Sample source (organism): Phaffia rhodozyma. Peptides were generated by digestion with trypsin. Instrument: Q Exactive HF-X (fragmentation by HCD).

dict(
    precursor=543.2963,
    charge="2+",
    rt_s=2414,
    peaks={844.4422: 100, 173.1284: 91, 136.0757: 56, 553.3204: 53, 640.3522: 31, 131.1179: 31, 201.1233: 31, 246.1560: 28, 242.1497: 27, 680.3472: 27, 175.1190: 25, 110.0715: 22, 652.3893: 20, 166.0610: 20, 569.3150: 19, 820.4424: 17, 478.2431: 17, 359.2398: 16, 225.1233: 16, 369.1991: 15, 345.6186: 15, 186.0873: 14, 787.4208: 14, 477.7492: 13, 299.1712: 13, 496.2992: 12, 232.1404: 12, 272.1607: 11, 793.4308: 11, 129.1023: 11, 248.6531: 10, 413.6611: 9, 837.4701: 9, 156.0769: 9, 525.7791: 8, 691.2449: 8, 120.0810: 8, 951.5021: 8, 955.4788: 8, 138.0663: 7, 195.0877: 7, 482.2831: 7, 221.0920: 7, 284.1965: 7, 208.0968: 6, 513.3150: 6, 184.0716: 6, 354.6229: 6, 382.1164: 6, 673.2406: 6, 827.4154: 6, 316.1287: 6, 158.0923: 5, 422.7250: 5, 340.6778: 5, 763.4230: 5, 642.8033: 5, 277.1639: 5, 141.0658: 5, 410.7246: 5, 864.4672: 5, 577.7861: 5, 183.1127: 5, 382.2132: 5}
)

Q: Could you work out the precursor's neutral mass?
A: Using (m/z − 1.00728) × 2, the mass is 1084.578 Da.

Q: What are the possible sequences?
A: LQGFASLHGR
Certainty: 99%

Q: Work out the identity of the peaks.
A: 844.4422 -> y8, 640.3522 -> y6, 242.1497 -> b2, 175.1190 -> y1, 110.0715 -> imm. H, 569.3150 -> y5, 478.2431 -> y9-NH3^2, 225.1233 -> b2-NH3, 369.1991 -> y3, 787.4208 -> y7, 477.7492 -> y9-H2O^2, 299.1712 -> b3, 232.1404 -> y2, 272.1607 -> int. ASL, 120.0810 -> imm. F, 955.4788 -> y9-NH3, 482.2831 -> y4, 827.4154 -> y8-NH3, 158.0923 -> y1-NH3, 422.7250 -> y8^2